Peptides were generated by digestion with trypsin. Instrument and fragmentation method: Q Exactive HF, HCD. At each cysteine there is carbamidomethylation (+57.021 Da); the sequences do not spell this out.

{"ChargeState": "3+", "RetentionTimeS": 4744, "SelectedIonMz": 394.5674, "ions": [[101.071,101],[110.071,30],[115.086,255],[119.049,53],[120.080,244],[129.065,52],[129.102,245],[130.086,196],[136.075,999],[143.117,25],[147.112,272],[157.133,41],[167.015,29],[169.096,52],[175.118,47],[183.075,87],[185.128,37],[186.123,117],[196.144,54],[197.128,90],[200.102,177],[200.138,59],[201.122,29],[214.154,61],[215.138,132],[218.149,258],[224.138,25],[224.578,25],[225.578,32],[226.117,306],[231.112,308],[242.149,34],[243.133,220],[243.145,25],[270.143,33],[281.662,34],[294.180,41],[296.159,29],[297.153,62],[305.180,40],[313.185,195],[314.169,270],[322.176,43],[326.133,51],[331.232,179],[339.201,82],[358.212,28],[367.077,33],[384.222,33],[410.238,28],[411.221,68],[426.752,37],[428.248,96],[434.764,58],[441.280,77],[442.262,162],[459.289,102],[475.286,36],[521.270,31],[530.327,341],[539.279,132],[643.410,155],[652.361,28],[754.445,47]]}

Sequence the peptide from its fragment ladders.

From precursor m/z 394.5674 and charge 3+, the neutral mass comes to 1180.680 Da.

Series: y; read from: C-terminus; start: water plus a proton (19.018):
y1 147.112: +128.094 = K
y2 218.149: +71.037 = A
y3 331.232: +113.083 = L/I
y4 459.289: +128.057 = Q
y5 530.327: +71.038 = A
y6 643.410: +113.083 = L/I
What is left from the last y ion to MH+: 538.28 = residues left unassigned

b series, N-terminal residue first, counted from a proton (1.007):
b2 243.133: +242.126 = a gap that fits E + L/I, or K + N (order open)
b3 314.169: +71.036 = A
b4 411.221: +97.052 = P
b5 539.279: +128.058 = Q
b6 652.361: +113.082 = L/I

Combined: [242.126]APQLAQLAK. These steps give only the mass of each gap. Mass does not tell L from I, so L stands for either.

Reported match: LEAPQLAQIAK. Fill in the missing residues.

LE accounts for the 242.126 gap (calc. 242.127).
Peptide mass: 1180.682 Da (calculated).

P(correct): 99%
Interpreted peaks: 101.071 is immonium Q | 129.102 is y1-H2O | 130.086 is y1-NH3 | 147.112 is y1 | 200.138 is y2-H2O | 201.122 is y2-NH3 | 215.138 is a2 | 218.149 is y2 | 243.133 is b2 | 296.159 is b3-H2O | 297.153 is int. APQ | 313.185 is int. QLA | 314.169 is b3 | 331.232 is y3 | 339.201 is int. PQL | 384.222 is int. AQIA | 410.238 is int. APQL | 411.221 is b4 | 434.764 is y8^2 | 441.280 is y4-H2O | 442.262 is y4-NH3 | 459.289 is y4 | 521.270 is b5-H2O | 530.327 is y5 | 539.279 is b5 | 643.410 is y6 | 652.361 is b6 | 754.445 is y7-NH3